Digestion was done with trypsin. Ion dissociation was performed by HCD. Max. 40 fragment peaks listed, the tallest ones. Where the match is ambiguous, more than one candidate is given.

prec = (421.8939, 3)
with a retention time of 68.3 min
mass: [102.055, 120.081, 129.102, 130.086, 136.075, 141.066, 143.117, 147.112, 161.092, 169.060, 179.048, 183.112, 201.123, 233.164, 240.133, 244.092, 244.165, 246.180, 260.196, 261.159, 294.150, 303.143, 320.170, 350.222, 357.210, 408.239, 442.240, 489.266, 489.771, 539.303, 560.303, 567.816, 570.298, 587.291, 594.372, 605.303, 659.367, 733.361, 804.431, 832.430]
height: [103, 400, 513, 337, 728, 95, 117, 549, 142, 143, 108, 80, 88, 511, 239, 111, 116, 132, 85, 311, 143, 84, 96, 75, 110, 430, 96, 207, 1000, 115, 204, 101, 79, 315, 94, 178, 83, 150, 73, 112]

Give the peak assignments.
{"147.112": "y1 +K", "246.180": "y2 +V", "489.266": "y4 +DQ", "560.303": "y5 +A", "659.367": "y6 +V", "408.239": "y7 2+ +R", "489.771": "y8 2+ +Y", "539.303": "y9 2+ +V", "567.816": "y10 2+ +G", "605.303": "b5", "129.102": "y1-H2O", "130.086": "y1-NH3", "357.210": "y3-NH3", "169.060": "b2-H2O", "587.291": "b5-H2O", "294.150": "b5-H2O 2+", "102.055": "a1", "244.092": "int(DQ)", "320.170": "int(YR)", "442.240": "int(RVAD)", "136.075": "imm Y"}

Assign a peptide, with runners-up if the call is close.
EGVYRVADQVK [0.99]

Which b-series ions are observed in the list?
b5.

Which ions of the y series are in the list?
y1, y2, y4, y5, y6, y7, y8, y9 and y10.